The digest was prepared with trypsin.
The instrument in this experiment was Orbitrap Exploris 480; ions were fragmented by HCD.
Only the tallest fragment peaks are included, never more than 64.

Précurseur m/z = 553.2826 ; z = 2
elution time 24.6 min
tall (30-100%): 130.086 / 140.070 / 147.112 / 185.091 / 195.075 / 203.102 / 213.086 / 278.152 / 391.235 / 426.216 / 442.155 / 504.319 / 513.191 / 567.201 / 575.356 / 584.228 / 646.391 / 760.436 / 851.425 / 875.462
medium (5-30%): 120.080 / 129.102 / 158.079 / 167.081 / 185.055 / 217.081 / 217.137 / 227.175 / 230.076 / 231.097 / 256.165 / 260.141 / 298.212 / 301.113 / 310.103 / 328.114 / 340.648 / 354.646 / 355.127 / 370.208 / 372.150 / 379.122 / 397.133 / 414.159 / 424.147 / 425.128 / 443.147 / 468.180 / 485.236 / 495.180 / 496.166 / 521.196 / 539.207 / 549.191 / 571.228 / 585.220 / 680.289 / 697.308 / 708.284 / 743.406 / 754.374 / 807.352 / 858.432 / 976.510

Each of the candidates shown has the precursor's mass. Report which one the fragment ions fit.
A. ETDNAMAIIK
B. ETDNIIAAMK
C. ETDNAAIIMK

Answer: C
b and y ions with a match: 7 for A, 7 for B and 10 for C.

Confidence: 90%
Assigned peaks:
147.112  y1 +K
278.152  y2 +M
391.235  y3 +I
504.319  y4 +I
575.356  y5 +A
646.391  y6 +A
760.436  y7 +N
875.462  y8 +D
976.510  y9 +T
231.097  b2 +ET
129.102  y1-H2O
130.086  y1-NH3
260.141  y2-H2O
743.406  y7-NH3
858.432  y8-NH3
213.086  b2-H2O
328.114  b3-H2O
442.155  b4-H2O
513.191  b5-H2O
584.228  b6-H2O
697.308  b7-H2O
203.102  a2
217.081  internal-TD
227.175  internal-II
230.076  internal-DN
256.165  internal-AAI
298.212  internal-AII
301.113  internal-DNA
370.208  internal-NAAI
372.150  internal-DNAA